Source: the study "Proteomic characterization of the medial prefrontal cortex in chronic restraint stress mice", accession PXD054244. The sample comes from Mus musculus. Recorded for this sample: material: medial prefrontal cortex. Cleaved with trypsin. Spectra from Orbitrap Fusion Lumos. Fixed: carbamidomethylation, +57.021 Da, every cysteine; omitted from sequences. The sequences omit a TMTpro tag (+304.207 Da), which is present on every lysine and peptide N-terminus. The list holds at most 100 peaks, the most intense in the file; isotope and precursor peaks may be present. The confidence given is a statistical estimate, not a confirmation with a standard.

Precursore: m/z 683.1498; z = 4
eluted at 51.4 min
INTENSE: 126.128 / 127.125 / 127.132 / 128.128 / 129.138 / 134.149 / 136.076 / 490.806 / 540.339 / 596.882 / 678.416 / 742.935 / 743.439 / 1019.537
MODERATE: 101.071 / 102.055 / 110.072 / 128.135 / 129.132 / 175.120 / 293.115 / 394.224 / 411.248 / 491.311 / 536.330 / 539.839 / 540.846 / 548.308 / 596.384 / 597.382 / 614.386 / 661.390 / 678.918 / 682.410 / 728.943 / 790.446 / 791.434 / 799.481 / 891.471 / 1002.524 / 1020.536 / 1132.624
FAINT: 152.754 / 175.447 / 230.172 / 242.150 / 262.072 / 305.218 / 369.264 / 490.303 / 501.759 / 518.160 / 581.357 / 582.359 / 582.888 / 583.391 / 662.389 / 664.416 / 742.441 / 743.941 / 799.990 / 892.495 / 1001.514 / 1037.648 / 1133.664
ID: KQDVIYELIQTELHHVR [99%]
Chemical formula: C111[13C]14H203N29[15N]4O34; Error: +6.6 ppm; Explained intensity: 84%; From protein: Rho guanine nucleotide exchange factor 2 (Arhgef2, Q60875); Location: 237-253; Species: Mus musculus; Measured neutral mass: 2728.570 Da; Order not shown by the fragments: Q2-D3, T11-E12, H15-V16
Assignments: 101.071 = immonium Q, 102.055 = immonium E, 110.072 = immonium H, 126.128 = reporter ion, 127.125 = reporter ion, 127.132 = reporter ion, 128.128 = reporter ion, 128.135 = reporter ion, 129.132 = reporter ion, 129.138 = reporter ion, 134.149 = reporter ion, 136.076 = immonium Y, 175.120 = y1, 242.150 = internal IQ, 293.115 = internal YE, 305.218 = tag ion, 369.264 = b1++, 394.224 = y3-NH3, 411.248 = y3, 490.806 = b3++, 491.311 = b3++ M+1, 501.759 = y8-NH3++, 540.339 = b4++, 540.846 = b4++ M+1, 548.308 = y4, 596.882 = b5++, 597.382 = b5++ M+1, 661.390 = y5, 662.389 = y5 M+1, 678.416 = b6++, 678.918 = b6++ M+1, 742.935 = b7++, 743.439 = b7++ M+1, 743.941 = b7++ M+2, 799.481 = b8++, 891.471 = y7, 1002.524 = y8-NH3, 1019.537 = y8, 1020.536 = y8 M+1, 1132.624 = y9